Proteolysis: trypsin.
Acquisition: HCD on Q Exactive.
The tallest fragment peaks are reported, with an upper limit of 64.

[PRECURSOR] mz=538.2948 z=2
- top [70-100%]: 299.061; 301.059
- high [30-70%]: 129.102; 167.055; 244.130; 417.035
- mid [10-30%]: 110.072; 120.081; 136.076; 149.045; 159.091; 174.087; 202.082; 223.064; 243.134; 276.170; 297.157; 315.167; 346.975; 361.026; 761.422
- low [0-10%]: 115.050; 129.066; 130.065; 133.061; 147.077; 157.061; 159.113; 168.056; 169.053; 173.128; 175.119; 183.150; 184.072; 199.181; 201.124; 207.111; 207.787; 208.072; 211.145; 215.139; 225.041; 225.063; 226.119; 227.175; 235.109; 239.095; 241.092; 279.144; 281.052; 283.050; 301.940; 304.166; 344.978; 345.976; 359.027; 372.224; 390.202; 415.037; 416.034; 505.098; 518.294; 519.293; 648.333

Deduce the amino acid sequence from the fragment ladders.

Precursor neutral mass is 1074.575 Da (m/z 538.2948, charge state 2+).

y series from the C-terminal end, starting value H2O + H+ (19.018):
y1 147.077: +128.059 = Q
y2 244.130: +97.053 = P
y3 372.224: +128.094 = K
y4 519.293: +147.069 = F
y5 648.333: +129.040 = E
y6 761.422: +113.089 = L/I
Spacing between the final y ion and MH+: 314.16 = tentatively K + W, order unknown

b-ion ladder, read starting at the N-terminus, from a single proton (1.007):
b2 202.082: +201.075 = tentatively N + S, order unknown
b3 315.167: +113.085 = L/I

Together the steps give (201.075 Da)LLEFKPQ, with each open stretch written as its mass. L = Leu or Ile.

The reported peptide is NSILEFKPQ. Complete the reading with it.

The gap of 201.075 is NS, calculated 201.075.
Total: 1074.571 Da calculated, 1074.575 Da from the precursor.

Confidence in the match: 99%
Fragment assignments: 120.081 is imm. F, 129.066 is y1-18, 147.077 is y1, 174.087 is a2, 184.072 is b2-18, 202.082 is b2, 226.119 is y2-18, 244.130 is y2, 297.157 is b3-18, 315.167 is b3, 372.224 is y3, 519.293 is y4, 648.333 is y5, 761.422 is y6